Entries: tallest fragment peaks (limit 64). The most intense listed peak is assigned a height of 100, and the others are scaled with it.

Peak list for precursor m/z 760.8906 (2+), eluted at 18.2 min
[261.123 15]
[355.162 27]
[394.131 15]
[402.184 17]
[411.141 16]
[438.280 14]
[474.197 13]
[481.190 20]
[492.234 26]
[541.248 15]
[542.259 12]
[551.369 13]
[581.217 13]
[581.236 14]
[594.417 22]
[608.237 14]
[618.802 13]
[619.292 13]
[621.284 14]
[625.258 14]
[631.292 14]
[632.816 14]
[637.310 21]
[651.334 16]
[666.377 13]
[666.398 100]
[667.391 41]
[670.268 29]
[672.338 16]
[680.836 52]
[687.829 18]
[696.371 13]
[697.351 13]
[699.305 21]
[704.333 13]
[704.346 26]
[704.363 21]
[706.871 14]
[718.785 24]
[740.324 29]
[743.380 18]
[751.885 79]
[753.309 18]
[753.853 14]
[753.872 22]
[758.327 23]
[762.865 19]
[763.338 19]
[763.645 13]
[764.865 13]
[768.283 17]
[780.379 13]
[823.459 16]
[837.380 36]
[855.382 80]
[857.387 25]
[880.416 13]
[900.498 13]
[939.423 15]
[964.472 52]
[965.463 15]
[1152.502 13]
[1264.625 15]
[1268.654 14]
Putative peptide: IPAIRDPHEDETK - 0.98
Mods: none
Monoisotopic mass: 1519.7631 Da
Bonds covered: 8 of 12
Precursor neutral mass: 1519.767 Da
Order taken from the database: P2-R5, D10-E11
Peaks accounted for: 438.280: int PAIR, 492.234: y4, 551.369: b5, 621.284: y5, 637.310: b11^2, 666.398: b6, 687.829: b12^2, 704.346: y12^2, 740.324: y6-18, 751.885: precursor-18^2, 758.327: y6, 837.380: y7-18, 855.382: y7, 900.498: b8

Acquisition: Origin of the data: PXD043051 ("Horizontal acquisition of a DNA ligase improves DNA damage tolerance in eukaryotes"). Species of origin: Adineta vaga. Experimental condition: material: whole animal soluble protein extract. Proteins were cut into peptides with trypsin. Run on timsTOF Pro.